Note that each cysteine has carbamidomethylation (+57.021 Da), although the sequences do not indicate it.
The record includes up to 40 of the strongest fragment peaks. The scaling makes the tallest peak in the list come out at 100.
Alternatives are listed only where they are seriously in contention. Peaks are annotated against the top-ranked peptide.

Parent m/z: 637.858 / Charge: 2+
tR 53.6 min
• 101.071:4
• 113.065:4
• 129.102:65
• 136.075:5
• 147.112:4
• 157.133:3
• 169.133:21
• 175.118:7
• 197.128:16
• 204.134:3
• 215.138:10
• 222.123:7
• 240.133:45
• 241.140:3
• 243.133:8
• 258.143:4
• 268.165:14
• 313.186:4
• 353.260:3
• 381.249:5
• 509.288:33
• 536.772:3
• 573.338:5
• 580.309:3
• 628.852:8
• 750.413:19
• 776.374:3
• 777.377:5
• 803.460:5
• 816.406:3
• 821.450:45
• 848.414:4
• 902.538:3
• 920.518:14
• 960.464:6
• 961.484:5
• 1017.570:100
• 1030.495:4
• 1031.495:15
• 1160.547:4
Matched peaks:
y1 +R	175.118
y4 +YLE	580.309
y6 +IG	750.413
y7 +A	821.450
y8 +V	920.518
y9 +P	1017.570
y9(2+)	509.288
y10(2+) +K	573.338
b2 +EK	258.143
b2-H2O	240.133
precursor-H2O(2+)	628.852
internal PV-CO	169.133
internal PV	197.128
internal LE-CO	215.138
internal LE	243.133
internal PVA	268.165
internal PVAI	381.249
imm. Y	136.075
Top hit: EKPVAIGYLER (99%)
Monoisotopic mass: 1273.7030 Da
Matched intensity: 69%
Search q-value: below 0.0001
Neutral mass: 1273.701 Da

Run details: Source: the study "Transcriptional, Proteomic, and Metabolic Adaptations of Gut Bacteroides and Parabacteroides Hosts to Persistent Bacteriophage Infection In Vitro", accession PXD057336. Cleaved with trypsin. Acquired on Orbitrap Exploris 480 with HCD.